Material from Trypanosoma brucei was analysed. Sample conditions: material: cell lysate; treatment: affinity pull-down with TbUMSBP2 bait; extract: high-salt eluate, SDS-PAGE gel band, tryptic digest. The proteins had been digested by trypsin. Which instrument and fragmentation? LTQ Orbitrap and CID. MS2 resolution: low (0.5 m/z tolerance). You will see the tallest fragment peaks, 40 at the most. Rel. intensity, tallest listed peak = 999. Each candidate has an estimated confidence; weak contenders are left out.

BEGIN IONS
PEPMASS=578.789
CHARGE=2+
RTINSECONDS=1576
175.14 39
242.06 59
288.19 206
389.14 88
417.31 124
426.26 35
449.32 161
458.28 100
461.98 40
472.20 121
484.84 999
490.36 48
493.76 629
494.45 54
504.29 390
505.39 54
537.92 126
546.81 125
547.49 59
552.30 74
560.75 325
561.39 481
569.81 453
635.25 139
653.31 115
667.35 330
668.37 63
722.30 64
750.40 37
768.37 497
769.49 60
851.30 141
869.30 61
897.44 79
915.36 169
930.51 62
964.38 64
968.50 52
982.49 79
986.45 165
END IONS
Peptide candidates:
1. GLAM[Oxidation]TYSELR (0.99)
Modifications: oxidation on M4 | Chemical formula: C49H81N13O17S | Theoretical neutral mass: 1155.5594 Da | Matched intensity: 80% | Bond coverage: 8 of 9
Peak labels:
484.84	y8-H2O++
493.76	y8++
768.37	y6+
569.81	precursor-H2O++
504.29	y4+
667.35	y5+
288.19	y2+
915.36	y7+
986.45	y8+
449.32	y7-H2O++
851.30	b8-H2O+
635.25	b6-H2O+
417.31	y3+
472.20	b5-H2O+
653.31	b6+
458.28	y7++
389.14	b4+
982.49	b9+
897.44	y7-H2O+
964.38	b9-H2O+
722.30	b7-H2O+
668.37	y5+ isotope
869.30	b8+
769.49	y6+ isotope
242.06	b3+
505.39	y4+ isotope
968.50	y8-H2O+
490.36	b5+
175.14	y1+
750.40	y6-H2O+